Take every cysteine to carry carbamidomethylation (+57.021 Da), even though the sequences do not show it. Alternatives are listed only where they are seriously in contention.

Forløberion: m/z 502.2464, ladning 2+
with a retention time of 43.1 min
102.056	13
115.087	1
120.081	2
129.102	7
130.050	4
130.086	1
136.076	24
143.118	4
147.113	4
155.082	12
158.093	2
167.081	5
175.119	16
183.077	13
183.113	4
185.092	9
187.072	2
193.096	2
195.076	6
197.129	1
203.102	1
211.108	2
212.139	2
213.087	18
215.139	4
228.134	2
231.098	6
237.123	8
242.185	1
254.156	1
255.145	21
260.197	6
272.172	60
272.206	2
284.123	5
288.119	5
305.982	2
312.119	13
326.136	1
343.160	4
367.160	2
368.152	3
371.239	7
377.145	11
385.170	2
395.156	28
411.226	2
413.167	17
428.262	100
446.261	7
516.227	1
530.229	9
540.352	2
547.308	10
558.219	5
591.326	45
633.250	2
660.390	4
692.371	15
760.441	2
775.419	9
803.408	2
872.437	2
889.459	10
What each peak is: 175.119 -> y1 +R, 272.172 -> y2 +P, 371.239 -> y3 +V, 428.262 -> y4 +G, 591.326 -> y5 +Y, 692.371 -> y6 +T, 183.077 -> b2 +[-17.0265]-QA, 312.119 -> b3 +E, 413.167 -> b4 +T, 633.250 -> b6 +YG, 158.093 -> y1-NH3, 255.145 -> y2-NH3, 803.408 -> y7-H2O, 395.156 -> b4-H2O, 558.219 -> b5-H2O, 155.082 -> a2, 284.123 -> a3, 385.170 -> a4, 197.129 -> int(VP), 203.102 -> int(ET-CO), 213.087 -> int(ET-H2O), 231.098 -> int(ET), 102.056 -> E immonium, 136.076 -> Y immonium
Peptide call: [-17.0265]-QAETYGVPR
Reliability: 0.99
Mods: cyclisation to pyroglutamate on the N-terminus
Theoretical neutral mass: 1002.4771 Da
Cleavages seen: 7 of 8
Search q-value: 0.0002
Taxon: Clostridioides difficile

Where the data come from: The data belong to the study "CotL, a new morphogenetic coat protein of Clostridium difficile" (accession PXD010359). Species sampled: Clostridioides difficile 630. Sample conditions: strain: 630; material: spores; extract: total spore proteins, urea 8 M. Proteins were cut into peptides with trypsin. Acquisition: HCD on Q Exactive HF.